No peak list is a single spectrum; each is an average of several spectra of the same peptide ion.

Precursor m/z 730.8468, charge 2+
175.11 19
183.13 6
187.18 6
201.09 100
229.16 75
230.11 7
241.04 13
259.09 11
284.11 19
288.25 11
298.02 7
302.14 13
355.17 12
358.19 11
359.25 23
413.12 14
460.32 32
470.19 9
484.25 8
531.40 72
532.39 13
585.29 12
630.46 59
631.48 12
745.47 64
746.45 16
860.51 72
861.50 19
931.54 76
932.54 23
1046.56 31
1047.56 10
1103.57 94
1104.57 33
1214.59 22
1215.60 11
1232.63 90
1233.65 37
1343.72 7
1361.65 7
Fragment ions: y1 = 175.11 | a2 = 201.09 | b2 = 229.16 | y2 = 288.25 | b3 = 358.19 | y3 = 359.25 | y4 = 460.32 | y5 = 531.40 | y5 M+1 = 532.39 | y6 = 630.46 | y6 M+1 = 631.48 | y7 = 745.47 | y7 M+1 = 746.45 | y8 = 860.51 | y8 M+1 = 861.50 | y9 = 931.54 | y9 M+1 = 932.54 | y10 = 1046.56 | y10 M+1 = 1047.56 | y11 = 1103.57 | y11 M+1 = 1104.57 | y12-H2O = 1214.59 | y12 = 1232.63 | y12 M+1 = 1233.65 | y13-H2O = 1343.72 | y13 = 1361.65
Possible peptides:
1. VEEGDADDVATALR: 99%
Mods: none
Elemental formula: C59H97N17O26
Explained intensity: 88%
Cleavages seen: 13 of 13
Residues whose order the peaks leave open: none

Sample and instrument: The material is from Zea mays. The peptide ions were fragmented by HCD. Fragments were measured at unit resolution, so match them within 0.5 m/z.